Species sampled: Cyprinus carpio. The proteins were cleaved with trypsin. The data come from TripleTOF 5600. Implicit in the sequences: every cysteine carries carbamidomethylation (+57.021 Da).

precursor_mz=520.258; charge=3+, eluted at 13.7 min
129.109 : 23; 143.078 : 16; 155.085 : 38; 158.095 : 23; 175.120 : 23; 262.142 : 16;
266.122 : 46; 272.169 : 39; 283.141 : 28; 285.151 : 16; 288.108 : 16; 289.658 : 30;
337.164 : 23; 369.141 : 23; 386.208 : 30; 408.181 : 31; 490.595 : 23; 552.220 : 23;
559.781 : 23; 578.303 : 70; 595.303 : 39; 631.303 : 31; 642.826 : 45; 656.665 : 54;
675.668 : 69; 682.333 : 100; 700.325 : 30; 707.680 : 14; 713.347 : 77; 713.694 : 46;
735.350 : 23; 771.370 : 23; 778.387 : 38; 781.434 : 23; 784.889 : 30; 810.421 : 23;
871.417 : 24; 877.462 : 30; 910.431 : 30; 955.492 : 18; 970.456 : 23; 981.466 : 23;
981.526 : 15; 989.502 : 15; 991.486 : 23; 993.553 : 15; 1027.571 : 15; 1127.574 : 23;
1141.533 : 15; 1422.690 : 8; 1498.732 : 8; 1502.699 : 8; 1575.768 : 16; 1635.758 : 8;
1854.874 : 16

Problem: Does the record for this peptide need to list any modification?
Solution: Negative.

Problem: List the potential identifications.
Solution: HQALQAEVSGHEPR
How sure: strong, 90%
Not ruled out: none found

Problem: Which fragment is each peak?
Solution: [(175.120, "y1"), (272.169, "y2"), (595.303, "y5"), (682.333, "y6"), (910.431, "y8"), (981.466, "y9"), (266.122, "b2"), (337.164, "b3"), (578.303, "b5"), (289.658, "b5²⁺"), (778.387, "b7"), (877.462, "b8"), (158.095, "y1-NH3"), (1141.533, "b11-NH3")]

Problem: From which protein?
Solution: Spectrin alpha, non-erythrocytic 1 (LOC109054846, A0A8C1PV17), residues 837 to 850 (not unique: other genes encoding it, 10).